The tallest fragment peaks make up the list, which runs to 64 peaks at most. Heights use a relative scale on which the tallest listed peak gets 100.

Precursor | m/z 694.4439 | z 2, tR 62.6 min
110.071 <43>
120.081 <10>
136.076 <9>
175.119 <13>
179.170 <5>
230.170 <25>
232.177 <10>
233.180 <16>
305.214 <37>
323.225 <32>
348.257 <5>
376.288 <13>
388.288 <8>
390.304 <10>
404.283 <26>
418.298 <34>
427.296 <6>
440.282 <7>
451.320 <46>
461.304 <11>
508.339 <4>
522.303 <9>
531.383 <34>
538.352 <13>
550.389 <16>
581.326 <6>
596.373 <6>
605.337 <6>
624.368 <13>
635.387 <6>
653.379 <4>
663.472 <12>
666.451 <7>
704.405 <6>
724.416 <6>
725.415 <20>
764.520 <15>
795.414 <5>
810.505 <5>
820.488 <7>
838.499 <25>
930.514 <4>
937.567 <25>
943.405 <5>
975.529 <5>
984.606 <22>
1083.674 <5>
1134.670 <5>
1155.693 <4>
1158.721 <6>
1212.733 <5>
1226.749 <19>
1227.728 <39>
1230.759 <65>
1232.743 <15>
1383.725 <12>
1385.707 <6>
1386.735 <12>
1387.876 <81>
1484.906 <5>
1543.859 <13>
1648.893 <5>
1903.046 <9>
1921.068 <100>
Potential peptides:
1) [+304.2071]-VGYTLVK[+304.2071] (high, 99%)
Molecular formula: C53[13C]14H112N10[15N]4O16
Share of listed intensity explained: 37%
Bond coverage: 6 of 6
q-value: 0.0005
Measured neutral mass: 1386.873 Da
Residues the ladder does not order: none
Annotated peaks: 136.076 immonium Y, 305.214 tag ion, 376.288 a1, 404.283 b1, 451.320 y1, 461.304 b2, 550.389 y2, 596.373 a3, 624.368 b3, 663.472 y3, 725.415 b4, 764.520 y4, 810.505 a5, 820.488 b5-H2O, 838.499 b5, 937.567 b6, 984.606 y6, 1387.876 precursor
Further peaks fit a co-eluting peptide: [+304.2071]-WNVSRPSLLADSK[+304.2071] [z=3] - 538.352 y2, 605.337 b2, 653.379 y3, 704.405 b3, 724.416 y4, 1134.670 y8, 1543.859 b11

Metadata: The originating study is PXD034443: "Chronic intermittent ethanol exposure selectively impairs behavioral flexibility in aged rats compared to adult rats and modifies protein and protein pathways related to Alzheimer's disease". Sample from Rattus norvegicus. Recorded for this sample: material: hippocampus; time: aged (70 weeks old at start); tmt mix: ethanol gavage and water gavage rats; fraction: 5. Proteins were digested with trypsin. What were the spectra measured on? Q Exactive HF.